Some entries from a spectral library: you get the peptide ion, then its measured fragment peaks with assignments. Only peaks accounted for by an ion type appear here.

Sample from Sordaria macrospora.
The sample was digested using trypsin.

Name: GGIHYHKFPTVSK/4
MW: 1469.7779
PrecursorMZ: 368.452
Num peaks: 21
110.071 63 H immonium
115.051 15 b2
120.081 33 F immonium
129.102 100 y1-H2O
130.086 30 y1-NH3
136.076 18 Y immonium
143.117 43 internal GI-CO
147.113 54 y1
171.113 20 internal GI
199.108 10 internal PT
216.134 9 y2-H2O
234.145 94 y2
266.160 10 y5++
273.135 7 internal HY-CO
301.130 28 internal HY
333.213 30 y3
434.263 7 y4
470.742 10 b8++
513.303 12 y5-H2O
531.314 37 y5
576.290 9 internal YHKF
ID confidence: near certain

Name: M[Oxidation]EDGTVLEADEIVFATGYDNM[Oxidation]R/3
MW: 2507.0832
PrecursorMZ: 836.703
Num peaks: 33
175.119 13 y1
219.113 5 internal FA
243.134 8 internal LE
245.076 18 internal ED
247.145 5 internal VF
267.109 10 y4-H2O++
277.084 8 b2
316.113 18 internal EAD
372.200 11 y3-CH4SO
429.194 8 internal LEAD
436.197 15 y3
487.227 5 y4-CH4SO
551.221 14 y4
631.237 22 b6-H2O
649.248 16 b6
707.308 49 y6-CH4SO
714.278 7 y5
744.324 6 b7-H2O
762.329 13 b7
771.308 68 y6
808.357 59 y7-CH4SO
872.355 70 y7
879.393 47 y8-CH4SO
891.369 18 b8
943.392 56 y8
1026.461 54 y9-CH4SO
1072.448 9 y9-H2O
1077.430 19 b10
1090.462 62 y9
1125.529 26 y10-CH4SO
1188.464 10 b11-H2O
1206.475 100 b11
1319.544 16 b12
ID confidence: near certain

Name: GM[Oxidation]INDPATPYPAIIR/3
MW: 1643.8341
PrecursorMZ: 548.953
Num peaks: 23
136.076 13 Y immonium
141.102 3 internal PA-CO
169.097 9 internal PA
175.119 11 y1
205.064 18 b2
261.125 11 internal M[Oxidation]I
270.146 7 internal PAT
282.181 6 internal PAI
285.191 10 y5++
343.160 7 internal IND
401.287 5 y3
456.769 5 y8-H2O++
472.323 10 y4
483.220 4 b5-CH4SO
547.219 16 b5
552.351 3 y5-NH3
569.377 100 y5
715.305 13 b7
732.441 16 y6
798.345 4 b8-H2O
816.350 8 b8
829.491 82 y7
930.534 8 y8
ID confidence: near certain

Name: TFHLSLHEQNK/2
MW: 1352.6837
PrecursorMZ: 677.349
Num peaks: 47
110.072 87 H immonium
120.080 3 F immonium
129.102 25 y1-H2O
130.087 4 y1-NH3
147.113 10 y1
221.128 48 a2
223.155 21 internal HL-CO
244.130 3 y2-NH3
249.123 4 b2
251.150 39 internal HL
261.155 23 y2
285.134 5 internal FH
338.182 9 internal HLS
368.170 20 b3-H2O
371.203 10 y3-H2O
372.188 6 y3-NH3
386.182 98 b3
389.214 10 y3
398.216 3 internal FHL
467.227 8 internal SLHE
471.271 4 a4
499.267 17 b4
500.245 13 y4-H2O
518.255 24 y4
544.286 6 y9-H2O++
544.777 12 y9-NH3++
553.291 84 y9++
568.290 6 b5-H2O
586.296 10 b5
595.285 11 b10-H2O++
604.290 4 b10++
626.827 7 y10++
655.318 38 y5
681.367 10 b6-H2O
699.379 10 b6
768.397 14 y6
808.446 3 a7
836.435 12 b7
837.422 6 y7-H2O
838.400 13 y7-NH3
855.430 100 y7
950.504 3 y8-H2O
951.489 8 y8-NH3
965.474 10 b8
968.519 71 y8
1093.536 4 b9
1105.575 26 y9
ID confidence: near certain

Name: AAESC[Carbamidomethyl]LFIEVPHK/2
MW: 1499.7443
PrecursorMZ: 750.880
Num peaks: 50
110.071 3 H immonium
115.087 13 a2
120.081 6 F immonium
129.103 7 y1-H2O
130.086 3 y1-NH3
133.043 5 C(cam) immonium
143.081 29 b2
147.113 6 y1
199.071 3 internal ES-H2O
201.087 4 internal AE
201.123 5 internal EV-CO
207.123 3 internal PH-CO
217.081 3 internal ES
229.118 4 internal EV
235.119 30 internal PH
246.126 3 internal C[Carbamidomethyl]L-CO
248.070 8 internal SC[Carbamidomethyl]
261.159 3 internal LF
266.161 7 y2-H2O
272.124 12 b3
274.122 4 internal C[Carbamidomethyl]L
284.171 15 y2
288.118 3 internal AES
341.144 3 b4-H2O
359.102 9 internal ESC[Carbamidomethyl]-H2O
359.156 7 b4
361.154 7 internal SC[Carbamidomethyl]L
363.213 16 y3-H2O
377.112 4 internal ESC[Carbamidomethyl]
381.224 100 y3
390.201 4 internal FIE
421.188 5 internal C[Carbamidomethyl]LF
480.293 20 y4
501.175 3 b5-H2O
508.222 3 internal SC[Carbamidomethyl]LF
519.188 5 b5
591.327 7 y5-H2O
609.335 22 y5
632.268 4 b6
722.420 33 y6
741.880 6 parent-H2O++
761.327 3 b7-H2O
779.341 5 b7
851.474 3 y7-H2O
869.484 56 y7
982.572 27 y8
1125.572 4 y9-NH3
1142.604 16 y9
1229.627 18 y10
1358.667 3 y11
ID confidence: near certain